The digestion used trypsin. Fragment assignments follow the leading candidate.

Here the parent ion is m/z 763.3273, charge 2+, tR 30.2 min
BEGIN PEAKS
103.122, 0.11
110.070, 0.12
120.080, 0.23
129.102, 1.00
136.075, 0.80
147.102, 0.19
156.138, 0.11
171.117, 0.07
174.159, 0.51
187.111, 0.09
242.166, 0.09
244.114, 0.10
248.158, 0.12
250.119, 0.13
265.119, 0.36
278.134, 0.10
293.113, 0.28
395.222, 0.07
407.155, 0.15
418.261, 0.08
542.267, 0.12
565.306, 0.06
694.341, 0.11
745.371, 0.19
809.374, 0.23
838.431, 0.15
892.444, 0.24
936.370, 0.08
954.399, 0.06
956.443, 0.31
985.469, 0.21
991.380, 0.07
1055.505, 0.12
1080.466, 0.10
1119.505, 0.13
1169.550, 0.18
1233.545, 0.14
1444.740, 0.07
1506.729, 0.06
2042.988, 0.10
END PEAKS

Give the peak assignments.
imm. F 120.08, y1-H2O 129.10, imm. Y 136.08, y2 248.16, a2 265.12, b2 293.11, b3 407.16, y4 418.26, y5 565.31, y6 694.34, y7-CH4SO 745.37, y7 809.37, y8-CH4SO 892.44, y8 956.44, y9-CH4SO 1055.51, y9 1119.51, y10-CH4SO 1169.55, y10 1233.55

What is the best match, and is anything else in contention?
YENYFDEM(+15.99)GLTK
Assignment confidence: 99%

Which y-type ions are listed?
y2, y4, y5, y6, y7, y8, y9 and y10.